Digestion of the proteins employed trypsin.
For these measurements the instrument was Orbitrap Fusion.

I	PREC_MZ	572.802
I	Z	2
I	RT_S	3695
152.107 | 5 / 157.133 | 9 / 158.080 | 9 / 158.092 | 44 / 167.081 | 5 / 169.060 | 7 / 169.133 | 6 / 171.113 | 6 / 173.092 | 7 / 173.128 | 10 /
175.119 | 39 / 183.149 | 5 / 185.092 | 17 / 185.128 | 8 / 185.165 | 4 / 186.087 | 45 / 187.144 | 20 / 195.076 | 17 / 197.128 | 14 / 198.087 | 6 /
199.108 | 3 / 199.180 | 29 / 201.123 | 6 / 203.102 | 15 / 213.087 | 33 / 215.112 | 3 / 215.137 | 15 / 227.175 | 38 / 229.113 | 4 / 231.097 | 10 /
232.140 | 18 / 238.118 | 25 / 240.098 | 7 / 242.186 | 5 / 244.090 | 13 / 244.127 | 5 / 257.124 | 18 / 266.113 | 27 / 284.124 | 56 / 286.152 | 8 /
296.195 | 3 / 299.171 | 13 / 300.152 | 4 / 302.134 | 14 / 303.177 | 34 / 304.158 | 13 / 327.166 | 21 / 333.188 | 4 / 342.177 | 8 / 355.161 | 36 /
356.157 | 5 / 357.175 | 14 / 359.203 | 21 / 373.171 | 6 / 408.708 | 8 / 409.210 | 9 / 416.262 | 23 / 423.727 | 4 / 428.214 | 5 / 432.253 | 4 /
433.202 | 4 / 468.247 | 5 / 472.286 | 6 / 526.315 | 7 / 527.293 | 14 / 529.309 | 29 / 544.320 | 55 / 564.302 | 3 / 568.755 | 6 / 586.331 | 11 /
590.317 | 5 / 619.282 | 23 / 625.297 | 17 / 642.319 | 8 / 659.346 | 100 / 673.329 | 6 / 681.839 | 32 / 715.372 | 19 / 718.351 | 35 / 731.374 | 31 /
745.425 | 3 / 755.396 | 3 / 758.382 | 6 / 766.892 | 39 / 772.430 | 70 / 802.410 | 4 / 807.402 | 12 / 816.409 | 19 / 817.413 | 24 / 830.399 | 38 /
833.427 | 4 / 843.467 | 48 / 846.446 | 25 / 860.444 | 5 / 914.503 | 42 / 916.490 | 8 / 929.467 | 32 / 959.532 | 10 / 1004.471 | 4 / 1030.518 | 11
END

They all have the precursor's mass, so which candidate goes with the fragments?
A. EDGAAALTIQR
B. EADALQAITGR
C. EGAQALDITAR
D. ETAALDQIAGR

D
Series b and y, matched ions: 3 for A, 3 for B, 1 for C and 12 for D.

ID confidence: 99%
Fragment annotation: 659.346: y6 | 772.430: y7 | 284.124: b3-H2O | 544.320: y5 | 843.467: y8 | 158.092: y1-NH3 | 914.503: y9 | 175.119: y1 | 355.161: b4-H2O | 303.177: y3 | 213.087: b2-H2O | 416.262: y4 | 232.140: y2 | 203.102: a2 | 527.293: y5-NH3 | 302.134: b3 | 357.175: int LDQ | 244.090: int DQ | 231.097: b2 | 157.133: int AL-CO | 642.319: y6-NH3 | 286.152: y3-NH3 | 185.128: int AL | 173.092: int TA | 373.171: b4 | 244.127: int TAA | 468.247: b5-H2O | 428.214: int ALDQ | 215.112: y2-NH3 | 755.396: y7-NH3